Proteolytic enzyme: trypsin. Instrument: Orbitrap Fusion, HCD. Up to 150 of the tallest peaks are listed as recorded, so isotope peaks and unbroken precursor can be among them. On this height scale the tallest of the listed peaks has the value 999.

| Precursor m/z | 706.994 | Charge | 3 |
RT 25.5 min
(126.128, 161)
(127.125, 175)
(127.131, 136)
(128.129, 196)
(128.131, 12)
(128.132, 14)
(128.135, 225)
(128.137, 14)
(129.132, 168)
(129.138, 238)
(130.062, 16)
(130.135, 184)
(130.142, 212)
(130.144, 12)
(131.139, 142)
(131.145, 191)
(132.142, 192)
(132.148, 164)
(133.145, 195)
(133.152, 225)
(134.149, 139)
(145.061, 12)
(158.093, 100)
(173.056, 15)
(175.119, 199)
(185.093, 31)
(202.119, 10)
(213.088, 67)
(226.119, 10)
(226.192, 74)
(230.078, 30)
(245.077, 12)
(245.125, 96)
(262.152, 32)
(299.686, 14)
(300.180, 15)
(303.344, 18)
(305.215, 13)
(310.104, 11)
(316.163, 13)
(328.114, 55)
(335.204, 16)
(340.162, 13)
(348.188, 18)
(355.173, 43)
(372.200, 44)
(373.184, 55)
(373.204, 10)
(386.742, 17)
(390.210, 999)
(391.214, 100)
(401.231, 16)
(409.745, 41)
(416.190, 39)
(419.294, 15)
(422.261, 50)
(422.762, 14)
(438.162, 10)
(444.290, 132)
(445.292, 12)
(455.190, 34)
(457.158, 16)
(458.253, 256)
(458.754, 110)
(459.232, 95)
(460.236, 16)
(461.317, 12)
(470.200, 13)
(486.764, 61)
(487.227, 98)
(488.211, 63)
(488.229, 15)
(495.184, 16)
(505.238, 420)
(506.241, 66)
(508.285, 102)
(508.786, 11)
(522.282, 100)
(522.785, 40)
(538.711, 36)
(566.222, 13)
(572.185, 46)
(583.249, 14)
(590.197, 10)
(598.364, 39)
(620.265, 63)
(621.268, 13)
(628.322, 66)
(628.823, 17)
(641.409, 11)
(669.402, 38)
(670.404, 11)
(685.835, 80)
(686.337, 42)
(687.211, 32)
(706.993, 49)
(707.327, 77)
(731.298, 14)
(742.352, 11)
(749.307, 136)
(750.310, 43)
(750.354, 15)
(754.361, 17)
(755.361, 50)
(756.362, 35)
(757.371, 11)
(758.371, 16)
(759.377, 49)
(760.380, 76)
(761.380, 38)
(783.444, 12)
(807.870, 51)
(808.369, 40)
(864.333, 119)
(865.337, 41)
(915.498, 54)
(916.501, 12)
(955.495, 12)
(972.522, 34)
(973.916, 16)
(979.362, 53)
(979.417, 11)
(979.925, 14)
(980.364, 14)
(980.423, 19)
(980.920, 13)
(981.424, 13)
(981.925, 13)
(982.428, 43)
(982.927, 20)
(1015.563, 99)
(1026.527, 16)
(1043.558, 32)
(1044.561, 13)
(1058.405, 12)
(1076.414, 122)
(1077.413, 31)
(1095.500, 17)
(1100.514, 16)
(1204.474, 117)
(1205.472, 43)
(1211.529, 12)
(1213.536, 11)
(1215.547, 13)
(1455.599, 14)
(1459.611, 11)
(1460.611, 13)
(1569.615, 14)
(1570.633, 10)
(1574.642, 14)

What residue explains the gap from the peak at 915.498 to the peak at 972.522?
That is a gap of 57.024, so it matches glycine (G) (residue mass 57.021).

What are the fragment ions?
* 390.210 = y4
* 505.238 = y5
* 458.253 = b6(2+)
* 129.138 = reporter
* 133.152 = reporter
* 128.135 = reporter
* 130.142 = reporter
* 175.119 = y1
* 128.129 = reporter
* 133.145 = reporter
* 132.142 = reporter
* 131.145 = reporter
* 130.135 = reporter
* 127.125 = reporter
* 129.132 = reporter
* 132.148 = reporter
* 126.128 = reporter
* 131.139 = reporter
* 134.149 = reporter
* 749.307 = y7
* 127.131 = reporter
* 1076.414 = y10
* 864.333 = y8
* 1204.474 = y12
* 458.754 = b6(2+) iso1
* 158.093 = y1-17
* 391.214 = y4 iso1
* 522.282 = b8(2+)
* 1015.563 = a8
* 487.227 = y5-18
* 245.125 = y2-17
* 685.835 = b11(2+)
* 707.327 = p(3+) iso1
* 213.088 = int PD
* 628.322 = b10(2+)
* 506.241 = y5 iso1
* 488.211 = y5-17
* 620.265 = y6
* 486.764 = b7(2+)
* 328.114 = int PDD
* 373.184 = y4-17
* 915.498 = b6
* 979.362 = y9
* 807.870 = b13(2+)
* 706.993 = p(3+)
* 572.185 = int PDDED
* 372.200 = y4-18
* 1205.472 = y12 iso1
* 750.310 = y7 iso1
* 686.337 = b11(2+) iso1
* 865.337 = y8 iso1
* 808.369 = b13(2+) iso1
* 522.785 = b8(2+) iso1
* 598.364 = b3-17
* 669.402 = b4-17
* 538.711 = y10(2+)
* 972.522 = b7
* 455.190 = int PGAND
* 687.211 = int PDDEDD
* 262.152 = y2
* 1043.558 = b8
* 1077.413 = y10 iso1
* 185.093 = int PD-28
* 230.078 = int ND
* 628.823 = b10(2+) iso1
* 457.158 = int PDDE
* 335.204 = b4-17(2+)
* 1026.527 = b8-17
* 488.229 = y5-18 iso1
* 750.354 = b12(2+)
* 173.056 = int DG
* 128.132 = reporter
* 299.686 = b3-17(2+)
* 980.364 = y9 iso1
* 731.298 = y7-18
* 128.137 = reporter
* 316.163 = y3-17
* 305.215 = intact tag
* 621.268 = y6 iso1
* 340.162 = int PGAN
* 1044.561 = b8 iso1
* 783.444 = b5-17
* 916.501 = b6 iso1
* 245.077 = int DE
* 145.061 = int DG-28
* 955.495 = b7-17
* 128.131 = reporter
* 130.144 = reporter
* 461.317 = b1
* 1058.405 = y10-18
* 670.404 = b4-17 iso1
* 373.204 = y4-18 iso1
* 226.119 = int PGA

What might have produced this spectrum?
- [TMTpro]-RPGANDGAPDDEDDGASR [99%]

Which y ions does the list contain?
y1, y2, y4, y5, y6, y7, y8, y9, y10 and y12.

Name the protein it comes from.
Sodium/calcium exchanger 2 (Slc8a2, P48768), residues 378 to 395.

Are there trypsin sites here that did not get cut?
No.

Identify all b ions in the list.
b1, b6, b7, b8, b10, b11, b12 and b13.